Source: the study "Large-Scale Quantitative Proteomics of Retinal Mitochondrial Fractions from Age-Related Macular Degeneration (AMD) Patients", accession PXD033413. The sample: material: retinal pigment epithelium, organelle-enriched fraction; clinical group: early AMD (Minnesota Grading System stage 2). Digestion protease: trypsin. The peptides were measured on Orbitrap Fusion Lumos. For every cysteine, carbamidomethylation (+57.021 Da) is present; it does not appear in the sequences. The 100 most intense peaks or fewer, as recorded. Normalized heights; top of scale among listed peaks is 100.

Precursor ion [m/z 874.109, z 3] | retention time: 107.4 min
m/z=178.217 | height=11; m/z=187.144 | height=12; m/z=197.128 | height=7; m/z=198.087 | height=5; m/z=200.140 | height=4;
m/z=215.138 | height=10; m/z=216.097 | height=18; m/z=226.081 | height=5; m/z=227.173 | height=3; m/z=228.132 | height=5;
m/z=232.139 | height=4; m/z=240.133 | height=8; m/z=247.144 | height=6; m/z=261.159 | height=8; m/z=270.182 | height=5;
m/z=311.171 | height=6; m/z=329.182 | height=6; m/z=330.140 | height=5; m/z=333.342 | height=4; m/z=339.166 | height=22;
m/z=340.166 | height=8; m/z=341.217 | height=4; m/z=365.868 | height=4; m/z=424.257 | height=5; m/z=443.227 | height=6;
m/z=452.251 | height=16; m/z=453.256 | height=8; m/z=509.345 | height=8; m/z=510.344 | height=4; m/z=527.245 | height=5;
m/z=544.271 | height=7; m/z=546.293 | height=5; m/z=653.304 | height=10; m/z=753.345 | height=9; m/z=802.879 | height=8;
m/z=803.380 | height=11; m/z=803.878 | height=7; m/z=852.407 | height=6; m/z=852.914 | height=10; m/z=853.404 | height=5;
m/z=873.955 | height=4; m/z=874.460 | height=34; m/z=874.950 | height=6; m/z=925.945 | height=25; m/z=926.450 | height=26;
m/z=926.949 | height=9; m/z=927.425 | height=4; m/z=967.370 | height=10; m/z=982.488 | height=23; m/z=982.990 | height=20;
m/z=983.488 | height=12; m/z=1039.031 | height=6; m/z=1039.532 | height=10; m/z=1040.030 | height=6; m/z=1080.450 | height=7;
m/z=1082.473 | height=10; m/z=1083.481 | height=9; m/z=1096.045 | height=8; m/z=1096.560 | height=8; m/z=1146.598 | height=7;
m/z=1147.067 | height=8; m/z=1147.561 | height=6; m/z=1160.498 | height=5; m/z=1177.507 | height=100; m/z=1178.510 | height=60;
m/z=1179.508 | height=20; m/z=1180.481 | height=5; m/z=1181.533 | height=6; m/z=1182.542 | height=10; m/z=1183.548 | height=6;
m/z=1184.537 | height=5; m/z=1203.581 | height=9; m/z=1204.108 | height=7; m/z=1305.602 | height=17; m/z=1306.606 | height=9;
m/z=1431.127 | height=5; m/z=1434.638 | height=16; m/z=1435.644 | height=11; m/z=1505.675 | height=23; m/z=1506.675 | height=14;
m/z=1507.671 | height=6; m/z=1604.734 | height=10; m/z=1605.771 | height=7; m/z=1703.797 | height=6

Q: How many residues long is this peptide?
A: The peptide is 23 residues long.

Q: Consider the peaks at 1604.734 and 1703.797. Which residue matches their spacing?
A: The separation is 99.063, consistent with valine (V) at residue mass 99.068.

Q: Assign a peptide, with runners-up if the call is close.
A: {"LTNTNLLFVVAEKPLCSQCEAGR": 0.99}

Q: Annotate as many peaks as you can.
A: 232.139: y2, 967.370: y8, 1080.450: y9, 1177.507: y10, 1305.602: y11, 653.304: y11²⁺, 1434.638: y12, 1505.675: y13, 753.345: y13²⁺, 1604.734: y14, 802.879: y14²⁺, 1703.797: y15, 852.407: y15²⁺, 925.945: y16²⁺, 982.488: y17²⁺, 1039.031: y18²⁺, 1096.045: y19²⁺, 1203.581: y21²⁺, 215.138: b2, 329.182: b3, 544.271: b5, 197.128: b2-H2O, 311.171: b3-H2O, 527.245: b5-NH3, 187.144: a2, 198.087: internal TN-H2O, 200.140: internal NL-CO, 216.097: internal TN, 227.173: internal LL, 228.132: internal NL, 247.144: internal FV, 261.159: internal LF, 270.182: internal VVA, 330.140: internal NTN, 341.217: internal NLL, 803.380: y14²⁺ iso1, 803.878: y14²⁺ iso2, 852.914: y15²⁺ iso1, 926.450: y16²⁺ iso1, 926.949: y16²⁺ iso2, 982.990: y17²⁺ iso1, 983.488: y17²⁺ iso2, 1039.532: y18²⁺ iso1, 1040.030: y18²⁺ iso2, 1178.510: y10 iso1, 1179.508: y10 iso2, 1306.606: y11 iso1, 1435.644: y12 iso1, 1506.675: y13 iso1, 1507.671: y13 iso2